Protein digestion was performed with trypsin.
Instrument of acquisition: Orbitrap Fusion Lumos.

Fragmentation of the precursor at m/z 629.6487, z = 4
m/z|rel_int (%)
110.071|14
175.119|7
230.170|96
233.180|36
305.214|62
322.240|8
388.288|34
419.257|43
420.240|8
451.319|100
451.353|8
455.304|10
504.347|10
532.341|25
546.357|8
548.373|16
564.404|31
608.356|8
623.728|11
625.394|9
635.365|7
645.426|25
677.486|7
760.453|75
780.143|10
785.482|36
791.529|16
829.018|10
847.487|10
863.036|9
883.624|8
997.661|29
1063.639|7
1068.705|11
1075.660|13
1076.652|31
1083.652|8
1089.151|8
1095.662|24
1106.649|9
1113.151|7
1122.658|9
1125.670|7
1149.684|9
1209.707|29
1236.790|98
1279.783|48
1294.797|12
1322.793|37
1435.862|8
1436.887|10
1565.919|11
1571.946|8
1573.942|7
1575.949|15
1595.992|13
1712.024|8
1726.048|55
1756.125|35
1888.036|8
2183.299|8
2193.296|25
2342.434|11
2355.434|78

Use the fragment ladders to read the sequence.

Precursor: m/z 629.6487; charge: 4+; neutral mass: 2514.566 Da.

y ladder, read from the C-terminal end, beginning with water plus a proton (19.018):
y1 451.319: +432.301 = K(+304.21)
y2 883.624: +432.305 = K(+304.21)
y3 997.661: +114.037 = N
y4 1068.705: +71.044 = A
y6 1236.790: +168.085 = a gap, perhaps A + P
y8 1756.125: +519.335 = a gap, perhaps K(+304.21) + S
From the final y ion to the full peptide (MH+): 759.45 = an unread stretch

Take a proton (1.007) as the start and read the b series from the N-terminus:
b1 419.257: +418.250 = N with the terminal +304.21
b2 532.341: +113.084 = L/I
b3 645.426: +113.085 = L/I
b4 760.453: +115.027 = D
b5 847.487: +87.034 = S
b6 1279.783: +432.296 = K(+304.21)

Putting the steps together: [TMTpro]-NLLDSK[TMTpro][168.085 Da]ANK[TMTpro]K[TMTpro]. This is not a full sequence. L = Leu or Ile.

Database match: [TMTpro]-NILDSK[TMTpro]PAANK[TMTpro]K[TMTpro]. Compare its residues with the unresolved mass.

168.085 = PA (calculated 168.090)
The whole peptide comes to 2514.564 Da, against 2514.566 measured.

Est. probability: 99%
Interpreted peaks: 451.319 -> y1, 1236.790 -> y6, 760.453 -> b4, 305.214 -> intact tag, 1279.783 -> b6, 419.257 -> b1, 1756.125 -> y8, 997.661 -> y3, 532.341 -> b2, 645.426 -> b3, 1068.705 -> y4, 504.347 -> a2, 847.487 -> b5, 625.394 -> p-17(4+), 883.624 -> y2, 635.365 -> internal DSK[TMTpro]